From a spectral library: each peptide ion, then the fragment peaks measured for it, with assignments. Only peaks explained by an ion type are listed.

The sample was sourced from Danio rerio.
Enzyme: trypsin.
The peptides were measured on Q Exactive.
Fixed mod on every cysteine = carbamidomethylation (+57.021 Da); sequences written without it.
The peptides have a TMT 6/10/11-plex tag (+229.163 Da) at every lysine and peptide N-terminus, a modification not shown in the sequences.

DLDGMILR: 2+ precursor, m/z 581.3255
874.460|19.5 b(6)
846.459|5.2 a(6)
817.460|29.8 y(7)
761.371|76.3 b(5)
733.376|49.6 a(5)
630.330|71.7 b(4)
589.349|69.4 y(5)
573.309|32.1 b(3)
458.283|5.8 b(2)
430.287|9.6 a(2)
417.181|4.8 internal LDGM
345.197|30.0 b(1)
304.096|5.1 internal DGM
302.153|5.1 internal GMI
288.203|5.0 y(2)
286.139|5.7 internal LDG
271.177|18.8 y(2)-NH3
230.170|100.0 cleaved tag
229.118|11.3 internal LD
227.176|3.3 internal IL
201.124|3.4 internal LD-CO
189.069|3.0 internal GM
175.119|77.1 y(1)
158.092|18.9 y(1)-NH3
112.087|5.4 Imm-R-NH3
104.053|14.7 Imm-M
Confidence: very high, 99%

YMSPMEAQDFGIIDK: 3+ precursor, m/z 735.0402
1039.480|8.6 b(7)
968.441|37.4 b(6)
940.448|9.3 a(6)
839.400|36.9 b(5)
811.400|11.5 a(5)
774.492|35.1 y(5)
611.306|69.5 b(3)
604.387|44.8 y(3)
593.296|13.6 b(3)-H2O
524.277|23.6 b(2)
491.304|44.8 y(2)
393.234|13.7 b(1)
376.276|100.0 y(1)
230.171|67.3 cleaved tag
136.076|12.2 Imm-Y
120.081|27.7 Imm-F
102.056|7.6 Imm-E
Confidence: very high, 99%